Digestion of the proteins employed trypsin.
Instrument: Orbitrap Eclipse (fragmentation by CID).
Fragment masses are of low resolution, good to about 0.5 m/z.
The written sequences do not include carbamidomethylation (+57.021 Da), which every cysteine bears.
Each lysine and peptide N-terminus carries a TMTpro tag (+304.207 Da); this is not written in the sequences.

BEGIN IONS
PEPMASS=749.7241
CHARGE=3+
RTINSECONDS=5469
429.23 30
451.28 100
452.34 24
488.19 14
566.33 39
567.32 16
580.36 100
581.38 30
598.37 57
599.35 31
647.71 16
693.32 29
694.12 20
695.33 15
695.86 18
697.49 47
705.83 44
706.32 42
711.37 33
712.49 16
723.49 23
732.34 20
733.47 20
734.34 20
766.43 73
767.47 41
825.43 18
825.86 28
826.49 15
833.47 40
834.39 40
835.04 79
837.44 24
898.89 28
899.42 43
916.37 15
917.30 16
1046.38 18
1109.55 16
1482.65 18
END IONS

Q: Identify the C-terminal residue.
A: Residue: lysine (K).

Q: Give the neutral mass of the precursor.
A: Evaluating 3 × (m/z − 1.00728) gives 2246.150 Da.

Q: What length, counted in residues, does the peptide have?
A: 14 residues.

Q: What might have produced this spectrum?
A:
1) NFPGIFEDGEAWEK | 0.99

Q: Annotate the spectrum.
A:
451.28	y_1
452.34	y_1+i
566.33	b_2
567.32	b_2+i
580.36	y_2
581.38	y_2+i
705.83	b_10^2
732.34	b_11-H2O^2
766.43	y_3
767.47	y_3+i
825.43	b_12-H2O^2
833.47	b_5
837.44	y_4
899.42	b_13^2
1109.55	b_7

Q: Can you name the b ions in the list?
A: b2, b5, b7, b10 and b13.

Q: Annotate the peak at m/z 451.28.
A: At m/z 451.28: y_1, corresponding to the last residue (K), charge 1+.

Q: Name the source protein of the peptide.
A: Putative acyl-[acyl-carrier-protein] desaturase DesA1 (KY5_7076c, A0A291QKU2), residues 55 to 68.